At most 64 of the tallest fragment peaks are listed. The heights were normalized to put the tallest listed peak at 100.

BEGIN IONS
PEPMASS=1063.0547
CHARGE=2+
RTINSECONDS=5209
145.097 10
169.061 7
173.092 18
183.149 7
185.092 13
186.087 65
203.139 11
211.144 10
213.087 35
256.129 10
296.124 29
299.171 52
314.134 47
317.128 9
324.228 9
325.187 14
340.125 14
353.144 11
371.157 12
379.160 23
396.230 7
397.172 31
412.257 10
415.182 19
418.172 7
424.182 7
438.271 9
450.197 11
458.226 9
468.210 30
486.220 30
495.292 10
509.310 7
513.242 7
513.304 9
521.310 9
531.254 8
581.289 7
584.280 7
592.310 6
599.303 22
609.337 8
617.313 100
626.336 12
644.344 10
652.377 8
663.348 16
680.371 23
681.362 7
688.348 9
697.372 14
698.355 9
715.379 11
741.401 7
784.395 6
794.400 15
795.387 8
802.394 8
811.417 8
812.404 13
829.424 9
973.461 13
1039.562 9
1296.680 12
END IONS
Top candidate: GQILTMANPIIGNGGAPDTTAL
Posterior probability: 0.99
Other possibilities: none in contention
Modified residues: none; Matched intensity: 69%; Protein: Carbamoyl-phosphate synthase [ammonia], mitochondrial (CPS1, P31327); Observed mass: 2124.095 Da; Stretches of unproven order: G1-Q2, P9-I10, G12-N13, P17-T20, A21-L22
Labelled peaks: 145.097 (internal TA-CO) | 169.061 (b2-NH3) | 173.092 (internal TA) | 183.149 (internal PI-CO) | 185.092 (internal PD-CO) | 186.087 (b2) | 203.139 (y2) | 211.144 (internal PI) | 213.087 (internal PD) | 296.124 (internal PDT-H2O) | 299.171 (b3) | 314.134 (internal PDT) | 317.128 (internal MAN) | 324.228 (internal PII) | 325.187 (internal NPI) | 412.257 (b4) | 415.182 (internal PDTT) | 418.172 (internal TMAN) | 438.271 (internal NPII) | 486.220 (internal PDTTA) | 495.292 (b5-H2O) | 513.304 (b5) | 599.303 (y6-H2O) | 617.313 (y6) | 626.336 (b6-H2O) | 644.344 (b6) | 688.348 (y7) | 697.372 (b7-H2O) | 698.355 (b7-NH3) | 715.379 (b7) | 802.394 (y9) | 811.417 (b8-H2O) | 812.404 (b8-NH3) | 829.424 (b8) | 973.461 (y11) | 1039.562 (b10) | 1296.680 (y14)

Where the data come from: organism=Homo sapiens. Tandem mass spectra were obtained by HCD.